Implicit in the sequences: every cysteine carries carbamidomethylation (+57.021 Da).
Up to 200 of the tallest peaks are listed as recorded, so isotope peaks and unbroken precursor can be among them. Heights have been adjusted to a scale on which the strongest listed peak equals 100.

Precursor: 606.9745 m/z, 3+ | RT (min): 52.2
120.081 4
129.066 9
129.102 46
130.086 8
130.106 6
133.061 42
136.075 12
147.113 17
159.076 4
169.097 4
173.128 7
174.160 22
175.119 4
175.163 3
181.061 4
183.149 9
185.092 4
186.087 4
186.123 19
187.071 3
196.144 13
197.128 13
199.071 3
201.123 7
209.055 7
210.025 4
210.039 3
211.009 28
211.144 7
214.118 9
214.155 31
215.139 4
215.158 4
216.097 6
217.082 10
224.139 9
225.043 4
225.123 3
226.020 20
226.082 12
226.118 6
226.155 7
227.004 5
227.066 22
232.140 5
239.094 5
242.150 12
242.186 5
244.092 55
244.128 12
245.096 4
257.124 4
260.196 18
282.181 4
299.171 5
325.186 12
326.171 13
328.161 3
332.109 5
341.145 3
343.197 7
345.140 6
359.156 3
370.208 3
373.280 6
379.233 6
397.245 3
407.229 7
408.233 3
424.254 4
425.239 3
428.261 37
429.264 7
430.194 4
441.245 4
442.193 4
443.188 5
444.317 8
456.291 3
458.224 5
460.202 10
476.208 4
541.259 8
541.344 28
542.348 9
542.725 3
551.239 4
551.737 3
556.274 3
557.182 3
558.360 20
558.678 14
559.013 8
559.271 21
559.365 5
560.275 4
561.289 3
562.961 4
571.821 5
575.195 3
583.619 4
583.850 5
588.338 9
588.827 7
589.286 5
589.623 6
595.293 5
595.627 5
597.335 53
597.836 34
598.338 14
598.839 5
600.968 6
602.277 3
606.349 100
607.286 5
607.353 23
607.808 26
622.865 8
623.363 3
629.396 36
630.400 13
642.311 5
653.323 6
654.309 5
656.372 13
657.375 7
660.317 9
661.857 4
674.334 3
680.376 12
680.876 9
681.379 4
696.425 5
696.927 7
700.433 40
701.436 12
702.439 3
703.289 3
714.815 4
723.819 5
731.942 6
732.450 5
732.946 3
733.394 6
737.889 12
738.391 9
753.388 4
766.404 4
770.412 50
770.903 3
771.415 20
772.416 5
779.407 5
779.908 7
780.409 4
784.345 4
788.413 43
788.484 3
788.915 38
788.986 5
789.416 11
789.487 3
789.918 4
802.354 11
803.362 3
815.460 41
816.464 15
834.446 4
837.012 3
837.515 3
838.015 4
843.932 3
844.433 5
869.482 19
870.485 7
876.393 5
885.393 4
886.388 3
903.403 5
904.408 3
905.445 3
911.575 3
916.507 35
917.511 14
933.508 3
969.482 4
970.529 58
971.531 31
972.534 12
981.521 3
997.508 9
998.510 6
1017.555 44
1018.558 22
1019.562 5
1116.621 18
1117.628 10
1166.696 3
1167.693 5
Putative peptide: DQTDDKVTTDAANAILK 99%
PTMs: none
Calculated monoisotopic mass: 1817.9007 Da
Mass error: +0.5 ppm
Share of listed intensity explained: 39%
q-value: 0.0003
Neutral mass: 1817.902 Da
Stretches of unproven order: D1-Q2
Annotation: 244.092: b2 | 129.102: y1-H2O | 1017.555: y10 | 788.413: y15(2+) | 815.460: y8 | 700.433: y7 | 788.915: y15(2+) isotope | 629.396: y6 | 916.507: y9 | 227.066: b2-NH3 | 1018.558: y10 isotope | 558.360: y5 | 260.196: y2 | 1116.621: y11 | 147.113: y1 | 816.464: y8 isotope | 917.511: y9 isotope | 630.400: y6 isotope | 701.436: y7 isotope | 680.376: y13(2+) | 226.082: b2-H2O | 737.889: y14(2+) | 802.354: b7 | 789.416: y15(2+) 2nd isotope | 460.202: int TDDK | 1117.628: y11 isotope | 738.391: y14(2+) isotope | 680.876: y13(2+) isotope | 130.086: y1-NH3 | 444.317: y4 | 622.865: y12(2+) | 343.197: int DKV | 779.908: y15-H2O(2+) isotope | 216.097: a2 | 600.968: precursor-H2O(3+) | 345.140: b3 | 130.106: y1-H2O isotope | 373.280: y3 | 1019.562: y10 2nd isotope | 779.407: y15-H2O(2+) | 332.109: int TDD | 458.224: int DDKV | 299.171: int NAI | 844.433: y16-NH3(2+) isotope | 723.819: b14(2+) | 903.403: b8 | 242.186: y2-H2O | 780.409: y15-H2O(2+) 2nd isotope | 245.096: b2 isotope | 714.815: b14-H2O(2+) | 885.393: b8-H2O | 784.345: b7-H2O | 681.379: y13(2+) 2nd isotope | 257.124: int AAN | 789.918: y15(2+) 3rd isotope | 551.239: b10-H2O(2+) | 702.439: y7 2nd isotope | 575.195: b5 | 551.737: b10-H2O(2+) isotope | 359.156: int DDK | 803.362: b7 isotope | 328.161: int AANA | 623.363: y12(2+) isotope | 370.208: int ANAI | 843.932: y16-NH3(2+) | 703.289: b6 | 557.182: b5-H2O | 904.408: b8 isotope

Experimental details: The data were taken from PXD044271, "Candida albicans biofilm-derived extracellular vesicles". Species: Candida albicans. Proteomic identification of proteins carried by extracellular vesicles isolated from 48-h biofilms of Candida albicans, used to study the vesicles' roles in caspofungin tolerance, biofilm detachment and proteolytic activity. The deposited run covers vesicles from strain SC5314. Sample details: strain: SC5314; material: biofilm-derived extracellular vesicles; medium: RPMI 1640 with HEPES; time: 48 h biofilm growth. Proteolysis: trypsin. The instrument used was Q Exactive HF.